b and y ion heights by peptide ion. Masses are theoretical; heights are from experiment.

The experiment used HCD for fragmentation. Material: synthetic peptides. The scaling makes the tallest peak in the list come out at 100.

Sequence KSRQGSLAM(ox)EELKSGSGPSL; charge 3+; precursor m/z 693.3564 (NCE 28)
132.1019 25 y1
316.1867 67 y3
373.2082 25 y4
379.2194 17 b7²⁺
414.7379 50 b8²⁺
488.2556 58 b9²⁺
552.7770 50 b10²⁺
604.2937 17 y7
617.2982 75 b11²⁺
625.8003 8 y12²⁺
673.8403 50 b12²⁺
732.3887 50 y8
737.8878 17 b13²⁺
757.4315 25 b7
781.4037 8 b14²⁺
809.9145 17 b15²⁺
828.4686 50 b8
845.4727 50 y9
853.4305 33 b16²⁺
881.9412 100 b17²⁺
973.9836 50 b19²⁺
975.5040 42 b9
1103.5579 25 y11
1104.5466 17 b10

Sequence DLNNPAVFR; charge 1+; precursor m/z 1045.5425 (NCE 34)
175.1190 51 y1
322.1874 11 y2
343.1612 10 b3
457.2041 23 b4
589.3456 27 y5
625.2940 13 b6
703.3886 11 y6
724.3624 12 b7
930.5156 100 y8

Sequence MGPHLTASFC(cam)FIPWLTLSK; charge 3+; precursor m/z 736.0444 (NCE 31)
147.1128 2 y1
234.1448 5 y2
347.2289 4 y3
422.7500 33 y7²⁺
423.1809 2 b4
448.2766 11 y4
471.7287 3 b9²⁺
479.2920 2 y8²⁺
536.2650 5 b5
551.7441 9 b10²⁺
561.3607 9 y5
625.2783 2 b11²⁺
637.3126 3 b6
708.3497 6 b7
747.4399 8 y6
795.3818 11 b8
844.4927 100 y7
942.4502 12 b9
957.5768 9 y8
1102.4808 14 b10
1249.5493 14 b11
1264.6759 1 y10
1362.6333 4 b12

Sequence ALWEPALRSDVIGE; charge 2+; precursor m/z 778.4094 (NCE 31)
148.0604 7 y1
185.1284 9 b2
205.0819 18 y2
318.1660 6 y3
371.2078 20 b3
500.2504 11 b4
528.7878 8 y10²⁺
570.2958 3 b10²⁺
619.8300 1 b11²⁺
775.3945 4 y7
888.4785 3 y8
937.5254 1 b8
959.5156 4 y9
1056.5684 100 y10
1139.5844 12 b10
1185.6110 17 y11
1238.6528 18 b11
1351.7368 5 b12
1371.6903 7 y12

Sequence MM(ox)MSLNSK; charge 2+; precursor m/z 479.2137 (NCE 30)
147.1128 9 y1
234.1448 13 y2
279.0832 33 b2
348.1878 16 y3
410.1237 5 b3
413.6935 11 y7²⁺
461.2718 11 y4
497.1557 1 b4
548.3038 37 y5
679.3444 100 y6
826.3798 31 y7

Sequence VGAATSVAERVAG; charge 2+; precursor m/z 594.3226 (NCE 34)
147.0764 5 y2
157.0972 65 b2
228.1343 86 b3
246.1448 2 y3
299.1714 16 b4
400.2191 4 b5
402.2459 16 y4
471.7538 19 b10²⁺
487.2511 3 b6
521.2880 2 b11²⁺
531.2885 20 y5
586.3195 2 b7
602.3256 87 y6
701.3940 52 y7
788.4261 100 y8
889.4738 90 y9
942.5003 10 b10
960.5109 36 y10
1031.5480 13 y11
1041.5687 1 b11
1088.5695 29 y12

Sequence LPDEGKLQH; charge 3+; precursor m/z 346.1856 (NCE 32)
156.0768 100 y1
284.1353 11 y2
291.6715 4 y5²⁺
326.1711 2 b3
356.1928 2 y6²⁺
397.2194 19 y3
413.7063 5 y7²⁺
462.2327 5 y8²⁺
582.3358 18 y5
640.3301 4 b6
711.3784 12 y6
826.4053 20 y7